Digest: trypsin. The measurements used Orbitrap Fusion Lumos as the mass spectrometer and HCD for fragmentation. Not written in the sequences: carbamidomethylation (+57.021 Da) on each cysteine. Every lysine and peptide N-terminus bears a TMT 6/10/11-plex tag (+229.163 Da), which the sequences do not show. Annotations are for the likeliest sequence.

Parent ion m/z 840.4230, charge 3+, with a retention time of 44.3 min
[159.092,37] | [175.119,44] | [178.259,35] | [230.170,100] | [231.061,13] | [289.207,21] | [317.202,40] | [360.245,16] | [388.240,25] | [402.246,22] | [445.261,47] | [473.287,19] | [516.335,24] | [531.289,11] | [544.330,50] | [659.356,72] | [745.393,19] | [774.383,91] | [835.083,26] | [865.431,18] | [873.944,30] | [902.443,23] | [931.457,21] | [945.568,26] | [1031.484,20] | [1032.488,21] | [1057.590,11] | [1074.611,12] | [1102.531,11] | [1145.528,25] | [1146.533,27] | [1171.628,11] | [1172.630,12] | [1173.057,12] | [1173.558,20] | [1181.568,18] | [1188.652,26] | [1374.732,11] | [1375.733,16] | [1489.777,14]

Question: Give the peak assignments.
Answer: 175.119 [y1 +R], 402.246 [y3 +NI], 531.289 [y4 +E], 945.568 [y6 +GK], 473.287 [y6²⁺], 1074.611 [y7 +E], 1188.652 [y8 +N], 1374.732 [y9 +W], 317.202 [b1 +S], 388.240 [b2 +A], 445.261 [b3 +G], 544.330 [b4 +V], 659.356 [b5 +D], 774.383 [b6 +D], 902.443 [b7 +Q], 1031.484 [b8 +E], 1145.528 [b9 +N], 1057.590 [y7-NH3], 1171.628 [y8-NH3], 289.207 [a1], 360.245 [a2], 516.335 [a4], 231.061 [int(DD)], 159.092 [W immonium], 230.170 [intact tag], 1032.488 [b8 iso1], 1146.533 [b9 iso1], 1172.630 [y8-NH3 iso1], 1375.733 [y9 iso1]

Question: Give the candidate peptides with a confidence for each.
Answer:
- SAGVDDQENWNEGKENIR (confident)

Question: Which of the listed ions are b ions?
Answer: b1, b2, b3, b4, b5, b6, b7, b8 and b9.